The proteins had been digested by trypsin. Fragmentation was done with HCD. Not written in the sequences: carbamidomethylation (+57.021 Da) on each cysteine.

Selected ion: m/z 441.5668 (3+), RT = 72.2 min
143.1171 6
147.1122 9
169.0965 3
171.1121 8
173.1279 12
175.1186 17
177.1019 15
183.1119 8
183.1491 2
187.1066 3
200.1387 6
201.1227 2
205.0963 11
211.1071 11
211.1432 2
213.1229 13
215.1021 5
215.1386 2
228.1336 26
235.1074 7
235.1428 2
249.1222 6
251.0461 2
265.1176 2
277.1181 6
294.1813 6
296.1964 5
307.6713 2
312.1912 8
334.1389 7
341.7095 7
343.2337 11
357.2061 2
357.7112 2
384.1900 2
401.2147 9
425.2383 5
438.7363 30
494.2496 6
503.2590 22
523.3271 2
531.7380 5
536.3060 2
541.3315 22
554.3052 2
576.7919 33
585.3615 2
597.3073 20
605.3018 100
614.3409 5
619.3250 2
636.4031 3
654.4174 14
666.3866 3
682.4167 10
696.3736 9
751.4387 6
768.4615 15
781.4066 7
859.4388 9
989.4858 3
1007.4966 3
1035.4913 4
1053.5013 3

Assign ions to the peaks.
143.1171 -> a2; 171.1121 -> b2; 175.1186 -> y1; 177.1019 -> GF-CO internal; 205.0963 -> GF internal; 249.1222 -> FE-CO internal; 277.1181 -> FE internal; 307.6713 -> y5^2; 334.1389 -> GFE internal; 357.2061 -> y6^2; 384.1900 -> y3-NH3; 401.2147 -> y3; 438.7363 -> y7^2; 494.2496 -> y8-H2O^2; 503.2590 -> y8^2; 576.7919 -> y9^2; 597.3073 -> y5-NH3; 605.3018 -> y10^2; 614.3409 -> y5; 696.3736 -> y6-NH3; 859.4388 -> y7-NH3

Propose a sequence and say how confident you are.
* LGFEYVGRPER [confident]
Looks chimeric with: LNITPPVK, 2+, precursor 441.28. Ions: 147.1122 -> y1; 228.1336 -> b2; 343.2337 -> y3; 541.3315 -> y5; 654.4174 -> y6; 768.4615 -> y7